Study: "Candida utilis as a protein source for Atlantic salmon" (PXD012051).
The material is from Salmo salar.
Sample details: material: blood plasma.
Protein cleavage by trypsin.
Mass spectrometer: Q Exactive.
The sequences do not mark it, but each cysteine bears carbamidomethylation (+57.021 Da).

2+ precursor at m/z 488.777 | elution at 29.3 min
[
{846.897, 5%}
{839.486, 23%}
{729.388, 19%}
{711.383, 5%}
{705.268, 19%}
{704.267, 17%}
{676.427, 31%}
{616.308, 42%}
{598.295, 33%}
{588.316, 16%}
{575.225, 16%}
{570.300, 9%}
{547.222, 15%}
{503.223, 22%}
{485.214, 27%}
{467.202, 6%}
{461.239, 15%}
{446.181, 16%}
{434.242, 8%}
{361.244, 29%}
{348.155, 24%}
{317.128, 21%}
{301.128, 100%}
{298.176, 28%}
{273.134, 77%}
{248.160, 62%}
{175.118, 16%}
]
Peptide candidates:
- HYTTLLTK (confidence 50%)
- HYTTILTK (confidence 50%)
Mass alone cannot separate the I and L versions.
Peaks accounted for (first sequence): y2 at 248.160, y3 at 361.244, y6 at 676.427, y7 at 839.486, b2 at 301.128, b4 at 503.223, b5 at 616.308, b6 at 729.388, b4-H2O at 485.214, b5-H2O at 598.295, b6-H2O at 711.383, a2 at 273.134, a5 at 588.316
Looks chimeric with: RECEEYCGVMK [z=3] - y4 at 434.242, b3 at 446.181, b4 at 575.225, b5 at 704.267